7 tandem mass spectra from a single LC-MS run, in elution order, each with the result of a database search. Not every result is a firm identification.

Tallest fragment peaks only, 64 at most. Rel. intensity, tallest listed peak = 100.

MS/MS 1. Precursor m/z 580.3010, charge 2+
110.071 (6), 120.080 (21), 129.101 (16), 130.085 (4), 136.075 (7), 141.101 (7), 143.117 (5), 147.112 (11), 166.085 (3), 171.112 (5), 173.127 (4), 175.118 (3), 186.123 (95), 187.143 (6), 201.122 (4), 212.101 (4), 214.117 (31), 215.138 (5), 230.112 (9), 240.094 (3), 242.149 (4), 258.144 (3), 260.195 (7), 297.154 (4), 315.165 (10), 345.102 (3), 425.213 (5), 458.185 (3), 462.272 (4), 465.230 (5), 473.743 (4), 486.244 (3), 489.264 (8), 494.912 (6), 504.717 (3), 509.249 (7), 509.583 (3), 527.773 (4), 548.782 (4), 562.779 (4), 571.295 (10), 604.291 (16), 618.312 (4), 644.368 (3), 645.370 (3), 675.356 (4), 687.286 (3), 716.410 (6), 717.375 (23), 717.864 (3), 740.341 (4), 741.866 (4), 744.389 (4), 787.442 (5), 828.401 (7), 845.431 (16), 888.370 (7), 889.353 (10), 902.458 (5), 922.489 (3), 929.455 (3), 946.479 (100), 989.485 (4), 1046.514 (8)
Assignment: [+57.0215]-GVTQIDNDLK
Probability: 0.60
Ion assignments: y1-H2O 129.101 | y1-NH3 130.085 | y1 147.112 | VT-CO internal 173.127 | a2 186.123 | VT internal 201.122 | TQ-H2O internal 212.101 | b2 214.117 | TQ internal 230.112 | QI internal 242.149 | y2 260.195 | b3-H2O 297.154 | b3 315.165 | DND internal 345.102 | b4-H2O 425.213 | IDND internal 458.185 | y8-NH3++ 465.230 | y8++ 473.743 | y4 489.264 | precursor-H2O++ 571.295 | y5 604.291 | y6 717.375 | y7-NH3 828.401 | y7 845.431 | y8-NH3 929.455 | y8 946.479

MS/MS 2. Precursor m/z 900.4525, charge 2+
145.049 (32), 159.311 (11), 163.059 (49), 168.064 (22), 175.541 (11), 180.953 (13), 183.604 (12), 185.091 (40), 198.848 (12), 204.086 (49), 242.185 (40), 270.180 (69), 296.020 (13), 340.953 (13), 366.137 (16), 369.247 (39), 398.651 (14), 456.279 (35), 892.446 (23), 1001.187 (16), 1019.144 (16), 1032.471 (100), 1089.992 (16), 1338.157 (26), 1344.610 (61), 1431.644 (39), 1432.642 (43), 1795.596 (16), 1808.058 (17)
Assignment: [+57.0215]-VLVSPTNPPGATSSC[+57.0215]QK
Probability: 0.40
Ion assignments: SP internal 185.091 | a2 242.185 | b2 270.180 | b3 369.247 | b4 456.279 | y10 1032.471 | y13 1344.610 | y14 1431.644 | y14 13C 1432.642

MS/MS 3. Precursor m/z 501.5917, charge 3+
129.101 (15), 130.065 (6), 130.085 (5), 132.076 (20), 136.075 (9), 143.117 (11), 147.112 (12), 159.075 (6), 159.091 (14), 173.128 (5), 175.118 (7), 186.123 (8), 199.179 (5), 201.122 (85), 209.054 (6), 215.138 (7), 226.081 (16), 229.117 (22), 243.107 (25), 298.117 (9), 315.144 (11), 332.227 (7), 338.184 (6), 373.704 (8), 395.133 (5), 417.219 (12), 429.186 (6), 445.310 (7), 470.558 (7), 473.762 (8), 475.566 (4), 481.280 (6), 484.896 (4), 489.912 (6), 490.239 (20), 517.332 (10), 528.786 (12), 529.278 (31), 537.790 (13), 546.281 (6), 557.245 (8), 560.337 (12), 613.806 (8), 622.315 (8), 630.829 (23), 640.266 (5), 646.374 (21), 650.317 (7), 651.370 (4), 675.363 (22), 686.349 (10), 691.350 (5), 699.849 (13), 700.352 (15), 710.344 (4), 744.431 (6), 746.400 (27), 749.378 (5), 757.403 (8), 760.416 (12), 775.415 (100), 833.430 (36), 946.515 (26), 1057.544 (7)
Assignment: NQWQLSADDLK[+57.0215]K
Probability: 0.75
Ion assignments: y1-H2O 129.101 | y1-NH3 130.085 | y1 147.112 | SA internal 159.075 | imm W 159.091 | LS-CO internal 173.128 | LS internal 201.122 | b2-NH3 226.081 | DL internal 229.117 | b2 243.107 | QW internal 315.144 | y2 332.227 | y5++ 338.184 | y6++ 373.704 | y7++ 417.219 | b3 429.186 | y3 445.310 | y8++ 473.762 | y9-H2O++ 528.786 | y9-NH3++ 529.278 | y9++ 537.790 | b4 557.245 | y4 560.337 | y10-NH3++ 622.315 | y10++ 630.829 | y5 675.363 | y11-NH3++ 686.349 | y6 746.400 | y7 833.430 | y8 946.515 | y9-NH3 1057.544

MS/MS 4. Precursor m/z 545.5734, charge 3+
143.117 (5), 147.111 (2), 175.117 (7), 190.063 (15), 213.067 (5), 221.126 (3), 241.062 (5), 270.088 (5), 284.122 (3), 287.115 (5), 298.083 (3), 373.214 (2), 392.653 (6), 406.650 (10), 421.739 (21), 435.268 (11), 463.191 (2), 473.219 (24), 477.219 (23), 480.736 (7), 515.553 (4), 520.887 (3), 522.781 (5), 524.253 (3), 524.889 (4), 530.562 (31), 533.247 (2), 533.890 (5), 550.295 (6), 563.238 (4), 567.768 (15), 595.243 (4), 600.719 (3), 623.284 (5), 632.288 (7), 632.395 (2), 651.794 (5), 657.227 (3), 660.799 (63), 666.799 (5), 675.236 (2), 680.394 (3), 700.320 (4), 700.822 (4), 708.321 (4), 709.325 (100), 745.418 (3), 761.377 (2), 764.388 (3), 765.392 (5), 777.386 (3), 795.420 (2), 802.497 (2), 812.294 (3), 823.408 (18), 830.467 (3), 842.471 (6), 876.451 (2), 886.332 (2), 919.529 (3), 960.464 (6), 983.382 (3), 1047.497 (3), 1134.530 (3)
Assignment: [+57.0215]-C[+57.0215]PGESSHIC[+57.0215]DFIR
Probability: 0.90
Ion assignments: y1 175.117 | a1 190.063 | PGE internal 284.122 | a2 287.115 | b7++ 406.650 | y3 435.268 | b8++ 463.191 | y12+++ 473.219 | y7++ 480.736 | y8++ 524.253 | y4 550.295 | y9++ 567.768 | PGESSH internal 595.243 | b10++ 600.719 | y10-H2O++ 623.284 | y10++ 632.288 | y11-H2O++ 651.794 | b6-H2O 657.227 | y11++ 660.799 | b6 675.236 | y12-H2O++ 700.320 | y12-H2O++ 13C 700.822 | y12++ 709.325 | b7 812.294 | y6 823.408 | y7 960.464 | y8 1047.497 | y9 1134.530

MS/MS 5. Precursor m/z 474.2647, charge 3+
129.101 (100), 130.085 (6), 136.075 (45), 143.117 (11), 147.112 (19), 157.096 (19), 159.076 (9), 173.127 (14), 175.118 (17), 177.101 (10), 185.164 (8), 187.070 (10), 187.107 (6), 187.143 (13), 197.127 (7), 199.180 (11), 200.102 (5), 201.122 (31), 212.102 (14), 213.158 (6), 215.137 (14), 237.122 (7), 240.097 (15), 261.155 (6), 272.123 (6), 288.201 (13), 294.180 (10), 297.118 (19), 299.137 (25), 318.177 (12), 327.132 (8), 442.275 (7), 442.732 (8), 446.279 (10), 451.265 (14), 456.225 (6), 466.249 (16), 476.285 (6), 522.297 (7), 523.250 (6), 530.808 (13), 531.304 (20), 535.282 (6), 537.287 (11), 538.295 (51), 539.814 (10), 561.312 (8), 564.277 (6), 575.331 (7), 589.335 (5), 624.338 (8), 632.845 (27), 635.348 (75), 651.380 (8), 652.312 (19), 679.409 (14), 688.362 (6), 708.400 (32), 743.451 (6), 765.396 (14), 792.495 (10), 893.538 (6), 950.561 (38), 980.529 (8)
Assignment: GVDAQGTLSK[+57.0215]IFK
Probability: 0.70
Ion assignments: a2 129.101 | y1-NH3 130.085 | y1 147.112 | b2 157.096 | b3 272.123 | y2 294.180 | y9-H2O++ 530.808 | y9-NH3++ 531.304 | y9++ 539.814 | y10++ 575.331 | y11++ 632.845 | y5 679.409 | y6 792.495 | y7 893.538 | y8 950.561

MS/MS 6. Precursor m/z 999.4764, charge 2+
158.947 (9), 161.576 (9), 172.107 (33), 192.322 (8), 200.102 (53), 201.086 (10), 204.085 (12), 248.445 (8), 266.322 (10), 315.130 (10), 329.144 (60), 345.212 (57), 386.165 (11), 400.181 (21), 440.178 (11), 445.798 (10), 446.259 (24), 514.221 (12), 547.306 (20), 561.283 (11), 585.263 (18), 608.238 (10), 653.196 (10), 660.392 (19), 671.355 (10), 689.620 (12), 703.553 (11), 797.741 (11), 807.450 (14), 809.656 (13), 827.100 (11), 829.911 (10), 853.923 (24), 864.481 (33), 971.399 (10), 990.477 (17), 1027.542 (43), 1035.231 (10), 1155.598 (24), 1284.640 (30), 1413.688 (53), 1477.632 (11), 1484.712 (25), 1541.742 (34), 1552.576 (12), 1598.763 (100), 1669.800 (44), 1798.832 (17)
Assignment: [+57.0215]-AAEAGGAEEQYGFLTTPTK
Probability: 0.65
Ion assignments: a2 172.107 | b2 200.102 | AE internal 201.086 | EAGG internal 315.130 | b3 329.144 | y3 345.212 | b4 400.181 | y4 446.259 | b6 514.221 | y5 547.306 | b7 585.263 | y6 660.392 | y7 807.450 | y8 864.481 | b10 971.399 | precursor-H2O++ 990.477 | y9 1027.542 | y10 1155.598 | y11 1284.640 | y12 1413.688 | y13 1484.712 | y14 1541.742 | y15 1598.763 | y16 1669.800 | y17 1798.832

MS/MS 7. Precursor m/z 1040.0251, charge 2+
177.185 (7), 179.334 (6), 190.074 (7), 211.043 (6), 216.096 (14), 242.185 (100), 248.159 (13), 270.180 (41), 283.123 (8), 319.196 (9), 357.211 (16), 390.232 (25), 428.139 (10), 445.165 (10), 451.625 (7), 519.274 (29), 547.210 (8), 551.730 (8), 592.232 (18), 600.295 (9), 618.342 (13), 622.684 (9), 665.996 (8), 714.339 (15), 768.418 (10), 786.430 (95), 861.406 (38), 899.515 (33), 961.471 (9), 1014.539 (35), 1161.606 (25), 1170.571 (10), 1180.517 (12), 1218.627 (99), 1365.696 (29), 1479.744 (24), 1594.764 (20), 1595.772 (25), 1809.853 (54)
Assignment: [+57.0215]-LVSQDNFGFDLPAVEAATK
Probability: 0.70
Ion assignments: SQ internal 216.096 | a2 242.185 | y2 248.159 | b2 270.180 | y3 319.196 | b3 357.211 | y4 390.232 | SQDN internal 445.165 | y5 519.274 | b5 600.295 | y6 618.342 | b6 714.339 | y8-H2O 768.418 | y8 786.430 | b7 861.406 | y9 899.515 | y10 1014.539 | y11 1161.606 | b10 1180.517 | y12 1218.627 | y13 1365.696 | y14 1479.744 | y15 1594.764 | y15 13C 1595.772 | y17 1809.853

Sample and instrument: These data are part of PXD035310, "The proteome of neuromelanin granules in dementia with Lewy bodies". Biological source: Homo sapiens. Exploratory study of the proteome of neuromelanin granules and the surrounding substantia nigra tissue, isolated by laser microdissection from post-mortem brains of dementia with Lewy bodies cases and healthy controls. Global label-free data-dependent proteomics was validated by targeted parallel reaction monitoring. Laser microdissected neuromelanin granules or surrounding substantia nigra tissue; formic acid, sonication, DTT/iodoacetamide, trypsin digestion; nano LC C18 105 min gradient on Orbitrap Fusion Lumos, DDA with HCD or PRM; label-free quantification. The protease used was trypsin. Fragment spectra were generated by HCD and measured on Orbitrap Fusion Lumos.